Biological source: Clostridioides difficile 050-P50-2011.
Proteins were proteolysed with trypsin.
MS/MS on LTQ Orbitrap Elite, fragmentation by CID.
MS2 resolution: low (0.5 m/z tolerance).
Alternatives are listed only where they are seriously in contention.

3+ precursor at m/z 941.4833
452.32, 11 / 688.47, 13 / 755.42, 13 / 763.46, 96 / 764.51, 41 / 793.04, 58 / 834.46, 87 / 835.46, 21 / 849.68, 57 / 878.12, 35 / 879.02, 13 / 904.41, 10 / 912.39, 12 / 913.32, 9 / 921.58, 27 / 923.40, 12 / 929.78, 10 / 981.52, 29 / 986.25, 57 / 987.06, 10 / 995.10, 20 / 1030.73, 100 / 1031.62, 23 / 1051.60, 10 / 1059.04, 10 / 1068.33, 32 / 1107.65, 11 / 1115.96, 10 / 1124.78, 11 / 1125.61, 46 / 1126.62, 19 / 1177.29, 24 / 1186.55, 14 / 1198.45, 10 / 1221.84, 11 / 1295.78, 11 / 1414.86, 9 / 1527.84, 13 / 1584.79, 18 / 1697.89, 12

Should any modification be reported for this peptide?
Yes, it bears oxidation on M25.

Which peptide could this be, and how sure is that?
VAVTGFITDFFDTLGIGSFAPTIAM[+15.9949]SK [0.99]

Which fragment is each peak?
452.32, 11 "y4" / 688.47, 13 "b7" / 755.42, 13 "y15++ or b14-H2O++" / 763.46, 96 "y7" / 764.51, 41 "n/a" / 793.04, 58 "b15++" / 834.46, 87 "y8" / 835.46, 21 "y8 isotope" / 849.68, 57 "b16++" / 878.12, 35 "b17++" / 879.02, 13 "n/a" / 904.41, 10 "b9" / 912.39, 12 "b18-H2O++" / 913.32, 9 "n/a" / 921.58, 27 "b18++" / 923.40, 12 "n/a" / 929.78, 10 "n/a" / 981.52, 29 "y9" / 986.25, 57 "b19-H2O++" / 987.06, 10 "n/a" / 995.10, 20 "b19++" / 1030.73, 100 "b20++" / 1031.62, 23 "n/a" / 1051.60, 10 "b10" / 1059.04, 10 "y20-H2O++" / 1068.33, 32 "y20++" / 1107.65, 11 "y11-H2O" / 1115.96, 10 "n/a" / 1124.78, 11 "y21++" / 1125.61, 46 "y11" / 1126.62, 19 "y11 isotope" / 1177.29, 24 "b23-H2O++" / 1186.55, 14 "b23++" / 1198.45, 10 "n/a" / 1221.84, 11 "b24++" / 1295.78, 11 "y13" / 1414.86, 9 "n/a" / 1527.84, 13 "b14" / 1584.79, 18 "b15" / 1697.89, 12 "b16"

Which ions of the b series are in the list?
b7, b9, b10, b14, b15, b16, b17, b18, b19, b20, b23 and b24.

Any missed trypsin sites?
The peptide contains none.

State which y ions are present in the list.
y4, y7, y8, y9, y11, y13, y20 and y21.

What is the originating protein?
Probable membrane transporter protein (SAMEA1710456_01502, A0AAX3GYX8), residues 41 to 67 (not unique: other genes encoding it, 2).